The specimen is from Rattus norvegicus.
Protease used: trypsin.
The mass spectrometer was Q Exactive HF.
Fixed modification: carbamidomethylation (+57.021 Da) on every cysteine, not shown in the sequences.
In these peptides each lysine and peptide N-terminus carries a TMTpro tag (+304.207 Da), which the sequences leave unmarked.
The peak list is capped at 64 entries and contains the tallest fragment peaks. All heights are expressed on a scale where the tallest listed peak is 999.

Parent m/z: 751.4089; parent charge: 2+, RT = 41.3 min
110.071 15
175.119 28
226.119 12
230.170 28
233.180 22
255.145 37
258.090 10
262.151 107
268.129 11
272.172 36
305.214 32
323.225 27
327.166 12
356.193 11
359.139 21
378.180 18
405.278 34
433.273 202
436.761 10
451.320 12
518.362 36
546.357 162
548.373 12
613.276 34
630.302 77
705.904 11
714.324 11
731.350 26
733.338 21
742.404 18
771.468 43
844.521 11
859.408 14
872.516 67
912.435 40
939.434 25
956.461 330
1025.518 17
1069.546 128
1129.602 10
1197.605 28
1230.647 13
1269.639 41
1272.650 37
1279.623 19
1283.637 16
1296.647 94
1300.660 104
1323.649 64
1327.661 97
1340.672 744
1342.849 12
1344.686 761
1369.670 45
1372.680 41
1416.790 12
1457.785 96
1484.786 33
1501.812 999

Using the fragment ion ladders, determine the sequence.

Precursor record: m/z 751.4089 | charge 2+ | neutral mass 1500.803 Da.

Reading the y ions from the C-terminus, with water plus a proton (19.018) as the start:
y1 175.119: +156.101 = R
y2 272.172: +97.053 = P
y? 630.302: +358.130 = a gap of unknown composition
y? 731.350: +101.048 = T
y? 859.408: +128.058 = Q
y? 956.461: +97.053 = P
y? 1069.546: +113.085 = L/I
Last y ion to MH+: 432.26 = Q with the terminal +304.21

The b-ion series, read from the N-terminus, with a start of 1.007 (one proton):
b1 433.273: +432.266 = Q with the terminal +304.21
b2 546.357: +113.084 = L/I
b4 771.468: +225.111 = possibly P + Q (order not shown)
b5 872.516: +101.048 = T
b7 1129.602: +257.086 = possibly C(+57.02) + P, or E + Q (order not shown)
b8 1230.647: +101.045 = T
Between the last b ion and the whole peptide (MH+ - H2O): 253.15 = possibly P + R (order not shown)

These steps get as far as QLPQT[257.086]TPR, leaving the gaps open. Mass does not tell L from I, so L stands for either.

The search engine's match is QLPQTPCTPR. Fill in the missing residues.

Gap 257.086 -> PC[Carbamidomethyl] (257.083)
Total: 1500.804 Da calculated, 1500.803 Da from the precursor.

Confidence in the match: secure, 99%
Identified fragments: {"y1": 175.119, "y2": 272.172, "y5": 630.302, "y6": 731.350, "y7": 859.408, "y8": 956.461, "y9": 1069.546, "b1": 433.273, "b2": 546.357, "b4": 771.468, "b5": 872.516, "b7": 1129.602, "b8": 1230.647, "y2-NH3": 255.145, "y3-NH3": 356.193, "y5-NH3": 613.276, "y6-NH3": 714.324, "y8-NH3": 939.434, "a1": 405.278, "a2": 518.362, "a5": 844.521, "p-H2O++": 742.404, "p": 1501.812, "internal PQT": 327.166, "internal TPC": 359.139, "whole tag": 305.214}